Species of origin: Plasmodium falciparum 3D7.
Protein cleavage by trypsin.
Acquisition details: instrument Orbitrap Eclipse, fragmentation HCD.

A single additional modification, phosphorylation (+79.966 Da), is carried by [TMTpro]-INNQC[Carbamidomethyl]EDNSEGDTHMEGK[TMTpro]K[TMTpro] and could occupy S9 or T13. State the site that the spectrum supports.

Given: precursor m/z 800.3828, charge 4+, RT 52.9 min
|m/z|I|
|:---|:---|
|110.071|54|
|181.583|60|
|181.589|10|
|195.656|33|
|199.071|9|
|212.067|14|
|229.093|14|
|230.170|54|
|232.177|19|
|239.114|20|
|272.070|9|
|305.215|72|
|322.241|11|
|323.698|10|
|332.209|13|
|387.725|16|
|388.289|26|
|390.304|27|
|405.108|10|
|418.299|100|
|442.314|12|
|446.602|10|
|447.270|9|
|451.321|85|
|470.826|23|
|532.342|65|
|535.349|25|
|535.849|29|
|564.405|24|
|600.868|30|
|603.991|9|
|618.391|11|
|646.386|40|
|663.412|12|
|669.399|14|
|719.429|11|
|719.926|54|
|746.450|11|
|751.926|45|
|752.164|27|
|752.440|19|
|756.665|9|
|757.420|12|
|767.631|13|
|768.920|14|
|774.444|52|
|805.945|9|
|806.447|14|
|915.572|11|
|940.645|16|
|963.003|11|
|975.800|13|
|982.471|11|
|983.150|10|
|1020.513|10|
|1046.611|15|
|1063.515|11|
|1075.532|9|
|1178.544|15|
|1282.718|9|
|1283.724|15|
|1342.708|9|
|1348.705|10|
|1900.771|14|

Modification site S9, peptide [TMTpro]-INNQC[Carbamidomethyl]EDNS[Phospho]EGDTHMEGK[TMTpro]K[TMTpro]. Fits S9, not T13: y7++ at 719.926 and y9++ at 805.945.

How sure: secure, 98%
Matched peaks:
- y1, 451.321
- y2++, 442.314
- y3, 940.645
- y3++, 470.826
- y4++, 535.349
- y5++, 600.868
- y6++, 669.399
- y6+++, 446.602
- y7++, 719.926
- y9++, 805.945
- b1, 418.299
- b2, 532.342
- b3, 646.386
- b4, 774.444
- b6, 1063.515
- b7, 1178.544
- y8-NH3++, 768.920
- b4-NH3, 757.420
- a1, 390.304
- a3, 618.391
- a4, 746.450
- int(NN), 229.093
- int(TH), 239.114
- int(C[Carbamidomethyl]ED), 405.108
- immonium H, 110.071
- tag ion, 305.215
- y4++ M+1, 535.849
- y9++ M+1, 806.447